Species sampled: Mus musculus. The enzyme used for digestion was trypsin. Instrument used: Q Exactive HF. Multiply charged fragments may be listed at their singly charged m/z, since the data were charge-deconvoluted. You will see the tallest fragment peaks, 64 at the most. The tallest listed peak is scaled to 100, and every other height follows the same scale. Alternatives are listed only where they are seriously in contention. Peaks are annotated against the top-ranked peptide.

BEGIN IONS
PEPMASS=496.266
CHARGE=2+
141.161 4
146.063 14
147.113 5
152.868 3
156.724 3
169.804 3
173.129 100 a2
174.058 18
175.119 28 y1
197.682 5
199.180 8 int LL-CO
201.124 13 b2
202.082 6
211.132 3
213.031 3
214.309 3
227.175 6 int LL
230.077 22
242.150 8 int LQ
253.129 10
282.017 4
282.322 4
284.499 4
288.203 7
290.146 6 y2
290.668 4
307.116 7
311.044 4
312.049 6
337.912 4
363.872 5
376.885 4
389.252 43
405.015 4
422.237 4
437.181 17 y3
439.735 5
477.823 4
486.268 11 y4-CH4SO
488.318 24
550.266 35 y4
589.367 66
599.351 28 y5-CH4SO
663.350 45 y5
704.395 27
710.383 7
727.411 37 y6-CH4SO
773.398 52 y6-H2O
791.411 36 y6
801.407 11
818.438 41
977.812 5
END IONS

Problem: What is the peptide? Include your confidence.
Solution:
1. SLQLLM(ox)DR, 99%

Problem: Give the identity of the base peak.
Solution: m/z 173.129 is a2: the first 2 residues (SL), charge 1+, minus CO.

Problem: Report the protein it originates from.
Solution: Eukaryotic translation initiation factor 3 subunit H (Eif3h, Q91WK2), residues 242 to 249.

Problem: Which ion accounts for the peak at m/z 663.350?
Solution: The signal at m/z 663.350 corresponds to y5, namely the last 5 residues (LLMDR), charge 1+.